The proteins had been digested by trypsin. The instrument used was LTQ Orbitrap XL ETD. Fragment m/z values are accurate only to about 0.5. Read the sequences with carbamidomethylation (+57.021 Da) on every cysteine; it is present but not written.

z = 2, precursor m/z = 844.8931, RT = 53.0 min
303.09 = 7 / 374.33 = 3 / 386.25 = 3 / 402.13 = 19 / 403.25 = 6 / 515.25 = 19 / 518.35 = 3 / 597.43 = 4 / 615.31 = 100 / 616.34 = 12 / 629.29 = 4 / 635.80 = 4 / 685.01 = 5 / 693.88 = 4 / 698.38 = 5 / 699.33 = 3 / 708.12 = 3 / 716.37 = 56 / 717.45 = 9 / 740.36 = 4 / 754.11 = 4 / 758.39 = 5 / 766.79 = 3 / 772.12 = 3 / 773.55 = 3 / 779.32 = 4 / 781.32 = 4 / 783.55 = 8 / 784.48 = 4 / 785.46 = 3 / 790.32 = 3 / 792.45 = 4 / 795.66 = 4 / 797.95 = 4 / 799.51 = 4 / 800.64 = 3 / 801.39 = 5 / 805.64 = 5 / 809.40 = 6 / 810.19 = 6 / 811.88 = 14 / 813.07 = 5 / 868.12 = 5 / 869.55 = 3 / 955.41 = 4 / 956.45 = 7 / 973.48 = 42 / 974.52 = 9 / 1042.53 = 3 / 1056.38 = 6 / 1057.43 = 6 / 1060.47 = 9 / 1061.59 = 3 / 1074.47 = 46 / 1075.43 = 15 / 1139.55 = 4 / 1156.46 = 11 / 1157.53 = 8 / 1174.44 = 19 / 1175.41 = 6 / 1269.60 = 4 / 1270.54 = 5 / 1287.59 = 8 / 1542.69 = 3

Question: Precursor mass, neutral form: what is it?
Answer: Neutral mass: 1687.772 Da; formula: (m/z − 1.00728) × 2.

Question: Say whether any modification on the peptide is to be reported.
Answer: Yes, it has acetylation on the N-terminus.

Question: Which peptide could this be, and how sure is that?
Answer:
* [Acetyl]-MEVINSQETPDQQK [high, 99%]

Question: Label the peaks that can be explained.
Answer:
m/z 303.09: b2
m/z 386.25: y3-NH3
m/z 402.13: b3
m/z 403.25: y3
m/z 515.25: b4
m/z 518.35: y4
m/z 615.31: y5
m/z 616.34: y5 isotope
m/z 629.29: b5
m/z 693.88: y12²⁺
m/z 716.37: y6 or b6
m/z 758.39: y13²⁺
m/z 973.48: y8
m/z 974.52: y8 isotope
m/z 1042.53: y9-H2O
m/z 1056.38: b9-H2O
m/z 1057.43: b9-NH3
m/z 1060.47: y9
m/z 1061.59: y9 isotope
m/z 1074.47: b9
m/z 1075.43: b9 isotope
m/z 1156.46: y10-H2O
m/z 1174.44: y10
m/z 1175.41: y10 isotope
m/z 1270.54: y11-NH3
m/z 1287.59: y11
m/z 1542.69: b13

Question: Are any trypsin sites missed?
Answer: No site was missed.

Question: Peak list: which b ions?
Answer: b2, b3, b4, b5, b9 and b13.

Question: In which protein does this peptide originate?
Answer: Protein kinase (TCDM_00502, V5DTI3), residues 1 to 14.

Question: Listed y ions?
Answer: y3, y4, y5, y8, y9, y10, y11, y12 and y13.